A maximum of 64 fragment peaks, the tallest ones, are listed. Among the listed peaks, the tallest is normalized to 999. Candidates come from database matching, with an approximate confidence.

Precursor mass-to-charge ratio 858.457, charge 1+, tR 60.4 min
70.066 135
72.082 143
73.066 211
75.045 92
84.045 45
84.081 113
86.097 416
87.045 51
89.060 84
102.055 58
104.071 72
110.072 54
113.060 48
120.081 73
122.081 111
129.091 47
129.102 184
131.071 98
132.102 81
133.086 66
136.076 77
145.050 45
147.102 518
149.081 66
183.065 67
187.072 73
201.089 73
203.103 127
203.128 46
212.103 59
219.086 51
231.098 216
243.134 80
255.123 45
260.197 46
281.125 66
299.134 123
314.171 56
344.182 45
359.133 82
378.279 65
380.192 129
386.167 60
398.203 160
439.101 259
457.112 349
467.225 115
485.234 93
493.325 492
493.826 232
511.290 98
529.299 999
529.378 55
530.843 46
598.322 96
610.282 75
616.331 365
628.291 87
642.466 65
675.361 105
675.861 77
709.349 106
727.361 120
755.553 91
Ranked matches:
- IESPGGSVL, 98%
Mods: none
Chemical formula: C37H63N9O14
Theoretical neutral mass: 857.4494 Da
Matched intensity: 38%
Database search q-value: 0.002
Taxon: Homo sapiens
Order not shown by the fragments: I1-E2, P4-S7
Interpreted peaks:
70.066 135 imm. P
72.082 143 imm. V
73.066 211 n/a
75.045 92 n/a
84.045 45 imm. E-H2O
84.081 113 n/a
86.097 416 imm. L/I
87.045 51 n/a
89.060 84 n/a
102.055 58 imm. E
104.071 72 n/a
110.072 54 n/a
113.060 48 n/a
120.081 73 n/a
122.081 111 n/a
129.091 47 n/a
129.102 184 n/a
131.071 98 n/a
132.102 81 y1
133.086 66 n/a
136.076 77 n/a
145.050 45 n/a
147.102 518 n/a
149.081 66 n/a
183.065 67 n/a
187.072 73 n/a
201.089 73 n/a
203.103 127 n/a
203.128 46 n/a
212.103 59 int(PGG)
219.086 51 n/a
231.098 216 n/a
243.134 80 b2
255.123 45 n/a
260.197 46 n/a
281.125 66 n/a
299.134 123 int(SPGG)
314.171 56 n/a
344.182 45 n/a
359.133 82 n/a
378.279 65 n/a
380.192 129 n/a
386.167 60 n/a
398.203 160 int(PGGSV)
439.101 259 n/a
457.112 349 n/a
467.225 115 n/a
485.234 93 n/a
493.325 492 n/a
493.826 232 n/a
511.290 98 y6-H2O
529.299 999 y6
529.378 55 n/a
530.843 46 n/a
598.322 96 y7-H2O
610.282 75 b7-H2O
616.331 365 y7
628.291 87 b7
642.466 65 n/a
675.361 105 n/a
675.861 77 n/a
709.349 106 b8-H2O
727.361 120 b8
755.553 91 n/a

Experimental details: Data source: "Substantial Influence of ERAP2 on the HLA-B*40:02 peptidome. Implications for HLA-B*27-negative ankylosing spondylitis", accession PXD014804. Derived from Homo sapiens. Sample conditions: strain: HMy2.C1R transfected with HLA-B*40:02; material: B lymphoblastoid cells; extract: HLA class I-bound peptides (W6/32 immunoaffinity, acid elution). The peptides under study were measured in the absence of a protease digestion step. How were the spectra acquired? On Q Exactive, using HCD.